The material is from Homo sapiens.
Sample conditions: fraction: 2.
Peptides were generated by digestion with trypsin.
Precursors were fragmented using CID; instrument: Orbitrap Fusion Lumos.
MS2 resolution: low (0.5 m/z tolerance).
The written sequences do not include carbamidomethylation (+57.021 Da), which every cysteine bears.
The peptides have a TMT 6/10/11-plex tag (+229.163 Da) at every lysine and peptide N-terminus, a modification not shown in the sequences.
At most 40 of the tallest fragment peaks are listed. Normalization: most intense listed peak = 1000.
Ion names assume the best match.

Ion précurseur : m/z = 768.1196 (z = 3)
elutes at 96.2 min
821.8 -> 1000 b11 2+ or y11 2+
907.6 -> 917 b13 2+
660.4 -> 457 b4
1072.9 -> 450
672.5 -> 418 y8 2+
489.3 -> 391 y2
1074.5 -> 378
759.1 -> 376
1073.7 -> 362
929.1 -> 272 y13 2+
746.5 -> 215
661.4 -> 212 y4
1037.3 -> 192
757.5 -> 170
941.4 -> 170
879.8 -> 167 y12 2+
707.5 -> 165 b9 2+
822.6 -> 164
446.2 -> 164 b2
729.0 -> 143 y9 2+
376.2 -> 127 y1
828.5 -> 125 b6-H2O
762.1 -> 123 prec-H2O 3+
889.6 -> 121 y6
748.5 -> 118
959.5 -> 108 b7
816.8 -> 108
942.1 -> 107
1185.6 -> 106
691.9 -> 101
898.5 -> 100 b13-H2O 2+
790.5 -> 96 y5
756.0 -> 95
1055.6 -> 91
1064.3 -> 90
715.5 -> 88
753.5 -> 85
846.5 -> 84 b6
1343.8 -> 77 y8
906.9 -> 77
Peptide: TDVDVSLPKVEGDLK [99%]
Molecular formula: C94[13C]12H179N20[15N]3O32
Theoretical neutral mass: 2301.3400 Da
Intensity explained: 60%
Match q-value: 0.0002
Precursor neutral mass: 2301.337 Da